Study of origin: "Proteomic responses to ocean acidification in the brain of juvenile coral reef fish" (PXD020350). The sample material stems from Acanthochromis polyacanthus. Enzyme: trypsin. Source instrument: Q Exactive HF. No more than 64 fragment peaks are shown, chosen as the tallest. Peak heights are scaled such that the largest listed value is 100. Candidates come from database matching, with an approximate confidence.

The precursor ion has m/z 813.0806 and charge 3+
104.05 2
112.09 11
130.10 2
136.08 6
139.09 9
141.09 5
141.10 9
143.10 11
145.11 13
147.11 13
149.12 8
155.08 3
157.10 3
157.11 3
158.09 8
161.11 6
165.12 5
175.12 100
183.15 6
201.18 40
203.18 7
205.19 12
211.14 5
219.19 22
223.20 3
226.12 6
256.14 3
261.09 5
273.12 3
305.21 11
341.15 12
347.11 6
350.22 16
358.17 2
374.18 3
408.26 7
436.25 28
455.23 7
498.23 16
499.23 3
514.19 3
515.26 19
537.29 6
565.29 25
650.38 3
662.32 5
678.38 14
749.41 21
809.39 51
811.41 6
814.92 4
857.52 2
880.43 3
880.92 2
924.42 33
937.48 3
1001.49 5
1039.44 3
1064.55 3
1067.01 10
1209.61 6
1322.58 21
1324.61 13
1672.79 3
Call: (itraq8)-MELAPLRPWDDFFPGADR [99%]
PTMs: an iTRAQ 8-plex tag on the N-terminus
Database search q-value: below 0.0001
Protein match: PRA1 family protein (A0A3Q1F755)
Location: 5-22
Taxon: Acanthochromis polyacanthus
Residues whose order the peaks leave open: P5-R7, P8-W9, P14-D17
Interpreted peaks: 104.05 (immonium M), 112.09 (immonium R-NH3), 155.08 (internal PG), 157.11 (y1-H2O), 158.09 (y1-NH3), 175.12 (y1), 183.15 (internal PL-CO), 211.14 (internal PL), 226.12 (internal PGA), 273.12 (y2-NH3), 305.21 (tag ion), 341.15 (internal PGAD), 408.26 (a1), 436.25 (b1), 498.23 (y5-NH3), 514.19 (internal PWDD), 515.26 (y5), 537.29 (a2), 565.29 (b2), 650.38 (a3), 662.32 (y6), 678.38 (b3), 749.41 (b4), 809.39 (y7), 814.92 (b11(2+)), 880.43 (y15(2+)), 924.42 (y8), 1001.49 (y17(2+)), 1039.44 (y9), 1322.58 (y11)